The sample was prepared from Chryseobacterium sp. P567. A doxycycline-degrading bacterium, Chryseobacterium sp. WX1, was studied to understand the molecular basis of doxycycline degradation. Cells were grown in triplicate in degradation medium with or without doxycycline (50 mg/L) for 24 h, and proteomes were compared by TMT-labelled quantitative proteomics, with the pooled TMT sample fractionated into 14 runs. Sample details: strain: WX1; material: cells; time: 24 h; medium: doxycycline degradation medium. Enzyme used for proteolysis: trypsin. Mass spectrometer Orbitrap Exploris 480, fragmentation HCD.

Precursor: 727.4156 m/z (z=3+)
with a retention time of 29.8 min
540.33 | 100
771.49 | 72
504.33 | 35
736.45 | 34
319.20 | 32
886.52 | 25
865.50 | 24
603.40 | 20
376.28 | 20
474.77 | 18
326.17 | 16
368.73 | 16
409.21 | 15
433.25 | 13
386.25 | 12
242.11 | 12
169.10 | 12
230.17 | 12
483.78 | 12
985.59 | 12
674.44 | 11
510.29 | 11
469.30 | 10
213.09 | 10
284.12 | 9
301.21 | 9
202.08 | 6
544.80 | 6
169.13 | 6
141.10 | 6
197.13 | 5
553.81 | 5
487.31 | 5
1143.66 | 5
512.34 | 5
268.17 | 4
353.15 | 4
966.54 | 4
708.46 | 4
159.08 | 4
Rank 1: [TMT6plex]-APAAPVETASAVDPAVQK[TMT6plex]
Probability: 0.99
Modifications: a TMT 6/10/11-plex tag on the N-terminus and a TMT 6/10/11-plex tag on K18; Mass error: -0.2 ppm; Share of listed intensity explained: 76%; Backbone bonds with an ion: 14 of 17; From protein: BON domain-containing protein (EU348_04810, A0A411DJK4); Specificity: one end was not made by the enzyme
Annotated peaks: {"141.10": "int(PA-CO)", "159.08": "int(AS)", "169.10": "int(PA)", "169.13": "int(PV-CO)", "197.13": "int(PV)", "213.09": "int(DP)", "230.17": "tag ion", "268.17": "int(APV)", "284.12": "int(DPA)", "301.21": "b1", "326.17": "int(PVE)", "376.28": "y1", "386.25": "y5²⁺", "469.30": "b3", "487.31": "y2-NH3", "504.33": "y2", "512.34": "a4", "540.33": "b4", "603.40": "y3", "674.44": "y4", "708.46": "a6", "736.45": "b6", "771.49": "y5", "865.50": "b7", "886.52": "y6", "966.54": "b8", "985.59": "y7", "1143.66": "y9"}